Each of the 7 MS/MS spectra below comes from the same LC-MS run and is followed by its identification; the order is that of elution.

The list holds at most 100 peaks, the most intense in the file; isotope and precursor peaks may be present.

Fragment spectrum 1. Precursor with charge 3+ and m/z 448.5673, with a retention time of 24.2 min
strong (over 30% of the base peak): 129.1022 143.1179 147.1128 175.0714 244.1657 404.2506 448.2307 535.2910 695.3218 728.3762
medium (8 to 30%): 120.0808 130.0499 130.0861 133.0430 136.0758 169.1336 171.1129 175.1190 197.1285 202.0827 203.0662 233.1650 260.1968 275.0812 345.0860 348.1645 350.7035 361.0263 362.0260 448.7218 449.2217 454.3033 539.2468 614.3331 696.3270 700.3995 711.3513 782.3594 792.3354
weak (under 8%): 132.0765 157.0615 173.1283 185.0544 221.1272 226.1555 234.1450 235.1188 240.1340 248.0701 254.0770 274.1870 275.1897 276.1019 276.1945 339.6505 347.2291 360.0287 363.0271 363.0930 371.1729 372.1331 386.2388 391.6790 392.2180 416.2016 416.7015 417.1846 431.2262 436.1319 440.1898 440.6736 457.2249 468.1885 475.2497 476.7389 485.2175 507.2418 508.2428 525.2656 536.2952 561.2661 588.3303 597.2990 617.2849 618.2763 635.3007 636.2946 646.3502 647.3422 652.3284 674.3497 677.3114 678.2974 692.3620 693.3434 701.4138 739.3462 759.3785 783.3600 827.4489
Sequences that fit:
1. EGKTYLIM(+15.99)GTSK (90%)
Calculated monoisotopic mass: 1342.6803 Da
Share of listed intensity explained: 13%
Source protein: Complement C3 (LOC127354389, A0A8C4HN87)
Taxon: Dicentrarchus labrax
Assignments:
- y1, 147.1128
- y2, 234.1450
- y4, 392.2180
- y5, 539.2468
- y6, 652.3284
- b6, 692.3620
- b8 2+, 476.7389
- y1-H2O, 129.1022
- y1-NH3, 130.0861
- y5-CH4SO, 475.2497
- y6-NH3, 635.3007
- b5-H2O, 561.2661
- b6-H2O, 674.3497
- imm(Y), 136.0758
Likely also present: DSC(+57.02)MGSLK, 2+, precursor 449.19. Ions: b2 203.0662, y2 260.1968, y3 347.2291, y4 404.2506, y5 535.2910, y6 695.3218

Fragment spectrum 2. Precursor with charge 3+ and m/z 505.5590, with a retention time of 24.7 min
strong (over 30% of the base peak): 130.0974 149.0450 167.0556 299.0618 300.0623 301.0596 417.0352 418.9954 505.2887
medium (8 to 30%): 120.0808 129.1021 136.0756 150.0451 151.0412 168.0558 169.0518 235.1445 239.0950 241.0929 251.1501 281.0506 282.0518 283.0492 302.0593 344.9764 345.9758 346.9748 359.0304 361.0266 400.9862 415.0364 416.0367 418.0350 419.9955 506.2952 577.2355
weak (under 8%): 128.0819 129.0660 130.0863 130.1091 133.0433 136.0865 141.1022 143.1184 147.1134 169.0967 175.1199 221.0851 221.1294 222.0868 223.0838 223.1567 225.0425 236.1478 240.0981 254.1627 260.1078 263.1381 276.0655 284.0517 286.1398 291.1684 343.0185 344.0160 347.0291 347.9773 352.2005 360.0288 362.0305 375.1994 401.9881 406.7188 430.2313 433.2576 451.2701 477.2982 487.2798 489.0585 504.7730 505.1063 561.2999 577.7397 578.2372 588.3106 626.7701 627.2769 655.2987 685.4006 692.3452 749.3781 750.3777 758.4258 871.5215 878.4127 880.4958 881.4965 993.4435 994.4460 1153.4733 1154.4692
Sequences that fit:
1. VYVC(+57.02)DEGMEREK (90%)
Calculated monoisotopic mass: 1513.6541 Da
Share of listed intensity explained: 12%
Source protein: Gelsolin (gsna, A0A8C4GNV4)
Taxon: Dicentrarchus labrax
Assignments:
- y1, 147.1134
- y4, 561.2999
- y5, 692.3452
- y6, 749.3781
- y7, 878.4127
- y8, 993.4435
- y9, 1153.4733
- y9 2+, 577.2355
- y10 2+, 626.7701
- b2, 263.1381
- y1-H2O, 129.1021
- y1-NH3, 130.0863
- a2, 235.1445
- imm(C(cam)), 133.0433
- imm(Y), 136.0756
- a2 M+1, 236.1478
- y9 2+ M+1, 577.7397
- y9 2+ M+2, 578.2372
- y10 2+ M+1, 627.2769
- y6 M+1, 750.3777
- y8 M+1, 994.4460
- y9 M+1, 1154.4692

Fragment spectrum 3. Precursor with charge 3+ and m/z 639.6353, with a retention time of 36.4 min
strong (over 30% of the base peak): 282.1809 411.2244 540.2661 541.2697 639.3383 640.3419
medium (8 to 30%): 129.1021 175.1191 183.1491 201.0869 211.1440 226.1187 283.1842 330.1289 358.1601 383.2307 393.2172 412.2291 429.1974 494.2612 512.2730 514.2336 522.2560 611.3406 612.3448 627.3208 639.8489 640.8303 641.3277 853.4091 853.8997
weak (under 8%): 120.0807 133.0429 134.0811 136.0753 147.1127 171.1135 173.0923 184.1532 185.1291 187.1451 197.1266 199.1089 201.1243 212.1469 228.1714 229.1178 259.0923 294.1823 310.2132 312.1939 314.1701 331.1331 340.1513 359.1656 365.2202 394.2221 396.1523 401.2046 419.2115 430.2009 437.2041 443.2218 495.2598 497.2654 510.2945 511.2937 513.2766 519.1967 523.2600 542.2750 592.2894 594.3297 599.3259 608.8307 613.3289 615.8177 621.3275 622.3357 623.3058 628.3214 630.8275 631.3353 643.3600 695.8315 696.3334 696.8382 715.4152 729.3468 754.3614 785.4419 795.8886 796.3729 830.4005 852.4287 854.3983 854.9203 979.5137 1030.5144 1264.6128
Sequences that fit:
1. (-17.03)-QSQSLC(+57.02)AGEQEYIHKR (90%)
Calculated monoisotopic mass: 1915.8847 Da
Share of listed intensity explained: 4%
Source protein: PLA2c domain-containing protein (LOC127356989, A0A8C4P078)
Taxon: Dicentrarchus labrax
Assignments:
- y1, 175.1191
- y10 2+, 615.8177
- y11 2+, 695.8315
- y13 2+, 795.8886
- b4-H2O, 396.1523
- imm(C(cam)), 133.0429
- imm(Y), 136.0753
- y11 2+ M+1, 696.3334
- y11 2+ M+2, 696.8382

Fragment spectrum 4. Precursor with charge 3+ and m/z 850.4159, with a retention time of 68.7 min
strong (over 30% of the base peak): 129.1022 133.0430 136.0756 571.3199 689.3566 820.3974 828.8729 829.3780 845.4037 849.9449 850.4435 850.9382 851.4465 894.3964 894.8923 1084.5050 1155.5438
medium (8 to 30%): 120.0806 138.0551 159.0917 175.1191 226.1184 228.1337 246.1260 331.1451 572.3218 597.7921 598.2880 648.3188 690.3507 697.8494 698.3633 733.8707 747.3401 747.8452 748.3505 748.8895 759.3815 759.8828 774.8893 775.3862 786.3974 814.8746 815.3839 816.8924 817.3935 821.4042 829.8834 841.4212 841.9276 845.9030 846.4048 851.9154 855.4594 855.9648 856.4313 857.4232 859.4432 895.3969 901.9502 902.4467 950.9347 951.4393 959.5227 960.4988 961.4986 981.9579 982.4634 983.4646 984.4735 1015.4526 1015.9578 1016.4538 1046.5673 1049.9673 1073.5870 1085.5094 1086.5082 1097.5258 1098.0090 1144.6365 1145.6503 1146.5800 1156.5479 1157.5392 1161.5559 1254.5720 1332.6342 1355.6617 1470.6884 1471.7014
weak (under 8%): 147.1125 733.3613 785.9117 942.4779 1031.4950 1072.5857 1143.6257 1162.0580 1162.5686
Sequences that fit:
1. LNKDTQEIHDTVATYMGELQSR (99%)
Calculated monoisotopic mass: 2548.2228 Da
Share of listed intensity explained: 30%
Assignments:
- y1, 175.1191
- y6, 689.3566
- y7, 820.3974
- y8, 983.4646
- y9, 1084.5050
- y10, 1155.5438
- y12, 1355.6617
- y13, 1470.6884
- y20 2+, 1161.5559
- b2, 228.1337
- b8, 942.4779
- b10 2+, 597.7921
- b11 2+, 648.3188
- b12 2+, 697.8494
- b13 2+, 733.3613
- y18-NH3 2+, 1031.4950
- b14-H2O 2+, 774.8893
- b14-NH3 2+, 775.3862
- b15-H2O 2+, 856.4313
- b17-NH3 2+, 950.9347
- b18-NH3 2+, 1015.4526
- imm(Y), 136.0756
- b10 2+ M+1, 598.2880
- y7 M+1, 821.4042
- b17-NH3 2+ M+1, 951.4393
- y8 M+1, 984.4735
- b18-NH3 2+ M+1, 1015.9578
- b18-NH3 2+ M+2, 1016.4538
- y9 M+1, 1085.5094
- y9 M+2, 1086.5082
- y10 M+1, 1156.5479
- y20 2+ M+1, 1162.0580
- y20 2+ M+2, 1162.5686
- y13 M+1, 1471.7014

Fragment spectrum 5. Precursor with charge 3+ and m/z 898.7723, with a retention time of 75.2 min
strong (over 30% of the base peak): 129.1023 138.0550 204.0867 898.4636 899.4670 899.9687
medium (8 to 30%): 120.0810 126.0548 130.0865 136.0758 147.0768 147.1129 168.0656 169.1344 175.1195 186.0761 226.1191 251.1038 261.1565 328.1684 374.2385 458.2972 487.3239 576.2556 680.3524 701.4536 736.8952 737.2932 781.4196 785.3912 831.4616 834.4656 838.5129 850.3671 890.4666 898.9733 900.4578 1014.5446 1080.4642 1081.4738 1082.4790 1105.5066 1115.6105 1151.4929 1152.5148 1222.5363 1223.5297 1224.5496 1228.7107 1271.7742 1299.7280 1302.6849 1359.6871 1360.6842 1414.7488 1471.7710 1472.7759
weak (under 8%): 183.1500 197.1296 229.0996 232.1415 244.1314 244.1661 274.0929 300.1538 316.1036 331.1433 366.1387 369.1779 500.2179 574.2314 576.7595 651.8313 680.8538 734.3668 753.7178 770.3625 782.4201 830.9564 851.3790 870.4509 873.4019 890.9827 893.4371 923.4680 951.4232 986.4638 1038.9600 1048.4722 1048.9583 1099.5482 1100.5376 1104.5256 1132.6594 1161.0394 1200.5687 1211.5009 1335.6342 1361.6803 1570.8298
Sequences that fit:
1. DYGTHYITEAALGGDYEHTIILNK (99%)
Calculated monoisotopic mass: 2693.2973 Da
Share of listed intensity explained: 33%
Assignments:
- y1, 147.1129
- y2, 261.1565
- y3, 374.2385
- y4, 487.3239
- y4 2+, 244.1661
- y6, 701.4536
- y7, 838.5129
- y11, 1302.6849
- y11 2+, 651.8313
- y12, 1359.6871
- y12 2+, 680.3524
- y13 2+, 736.8952
- b5, 574.2314
- b6, 737.2932
- b7, 850.3671
- b8, 951.4232
- b9, 1080.4642
- b10, 1151.4929
- b10 2+, 576.2556
- b11, 1222.5363
- b12, 1335.6342
- b21 2+, 1161.0394
- y1-H2O, 129.1023
- y1-NH3, 130.0865
- y2-NH3, 244.1314
- b19-H2O 2+, 1038.9600
- a2, 251.1038
- imm(Y), 136.0758
- b10 2+ M+1, 576.7595
- y12 2+ M+1, 680.8538
- b9 M+1, 1081.4738
- b9 M+2, 1082.4790
- b11 M+1, 1223.5297
- y12 M+1, 1360.6842
- y12 M+2, 1361.6803

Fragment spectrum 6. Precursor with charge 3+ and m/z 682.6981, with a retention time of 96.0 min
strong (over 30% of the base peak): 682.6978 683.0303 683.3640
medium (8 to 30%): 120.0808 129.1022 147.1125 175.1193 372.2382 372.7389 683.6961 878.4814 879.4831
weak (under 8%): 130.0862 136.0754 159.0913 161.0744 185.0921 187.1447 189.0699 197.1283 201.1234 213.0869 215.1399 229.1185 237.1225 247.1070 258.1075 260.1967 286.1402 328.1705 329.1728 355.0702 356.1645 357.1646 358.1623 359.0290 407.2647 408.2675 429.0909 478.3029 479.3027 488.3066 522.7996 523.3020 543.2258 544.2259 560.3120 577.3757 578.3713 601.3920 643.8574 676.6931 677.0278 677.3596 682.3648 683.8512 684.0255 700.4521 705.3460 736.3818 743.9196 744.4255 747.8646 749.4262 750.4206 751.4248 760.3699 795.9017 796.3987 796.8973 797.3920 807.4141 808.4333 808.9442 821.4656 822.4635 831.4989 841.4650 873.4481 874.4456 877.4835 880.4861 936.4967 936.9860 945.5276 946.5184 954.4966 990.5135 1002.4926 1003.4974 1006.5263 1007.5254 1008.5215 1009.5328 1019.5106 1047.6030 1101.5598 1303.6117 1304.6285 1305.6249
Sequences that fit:
1. (-17.03)-QYRESLLESVDWLIRR (90%)
Calculated monoisotopic mass: 2045.0694 Da
Share of listed intensity explained: 58%
Assignments:
- y1, 175.1193
- y5 2+, 372.2382
- y8 2+, 522.7996
- y10 2+, 643.8574
- y12 2+, 743.9196
- y13 2+, 808.4333
- b6, 760.3699
- b7, 873.4481
- b8, 1002.4926
- b11, 1303.6117
- b15 2+, 936.4967
- y6-NH3, 841.4650
- y14-H2O 2+, 877.4835
- b4-NH3, 543.2258
- a2, 247.1070
- precursor-H2O 3+, 676.6931
- precursor 3+, 682.6978
- imm(Y), 136.0754
- imm(W), 159.0913
- y5 2+ M+1, 372.7389
- y8 2+ M+1, 523.3020
- precursor-H2O 3+ M+1, 677.0278
- precursor-H2O 3+ M+2, 677.3596
- precursor 3+ M+1, 683.0303
- precursor 3+ M+2, 683.3640
- precursor 3+ M+3, 683.6961
- y12 2+ M+1, 744.4255
- b7 M+1, 874.4456
- b8 M+1, 1003.4974

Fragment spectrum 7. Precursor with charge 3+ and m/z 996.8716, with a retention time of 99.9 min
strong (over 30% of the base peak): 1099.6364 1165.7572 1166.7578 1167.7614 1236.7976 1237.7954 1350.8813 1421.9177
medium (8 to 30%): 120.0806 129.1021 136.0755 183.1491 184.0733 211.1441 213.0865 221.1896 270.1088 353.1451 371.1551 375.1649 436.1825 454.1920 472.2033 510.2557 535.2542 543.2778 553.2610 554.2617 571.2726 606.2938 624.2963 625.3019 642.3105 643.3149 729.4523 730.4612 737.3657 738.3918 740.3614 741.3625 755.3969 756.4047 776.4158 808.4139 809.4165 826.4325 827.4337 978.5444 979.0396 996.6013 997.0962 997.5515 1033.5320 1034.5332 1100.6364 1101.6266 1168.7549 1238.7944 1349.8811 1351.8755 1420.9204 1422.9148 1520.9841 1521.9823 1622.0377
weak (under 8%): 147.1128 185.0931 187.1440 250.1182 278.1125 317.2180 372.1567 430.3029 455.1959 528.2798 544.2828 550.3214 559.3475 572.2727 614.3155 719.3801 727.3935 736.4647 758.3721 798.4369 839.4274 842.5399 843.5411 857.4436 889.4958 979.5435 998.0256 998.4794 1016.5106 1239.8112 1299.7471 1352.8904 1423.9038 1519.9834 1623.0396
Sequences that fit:
1. NYPIPSFTIPPSLDFTVPLLGLAEASTK (90%)
Calculated monoisotopic mass: 2987.5896 Da
Share of listed intensity explained: 17%
Source protein: Apolipoprotein Ba (apoba, A0A8C4DSJ0)
Taxon: Dicentrarchus labrax
Assignments:
- y1, 147.1128
- y8, 776.4158
- y9, 889.4958
- y11, 1099.6364
- y11 2+, 550.3214
- y13, 1299.7471
- y19 2+, 978.5444
- b2, 278.1125
- b3, 375.1649
- b9, 1033.5320
- y1-H2O, 129.1021
- b9-NH3, 1016.5106
- a2, 250.1182
- imm(F), 120.0806
- imm(Y), 136.0755
- y19 2+ M+1, 979.0396
- y19 2+ M+2, 979.5435
- b9 M+1, 1034.5332
- y11 M+1, 1100.6364

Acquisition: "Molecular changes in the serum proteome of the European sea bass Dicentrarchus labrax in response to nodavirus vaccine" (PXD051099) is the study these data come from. Sample source (organism): Dicentrarchus labrax. Experimental condition: material: blood serum. The protease here was trypsin. Acquisition was done on Orbitrap Exploris 480.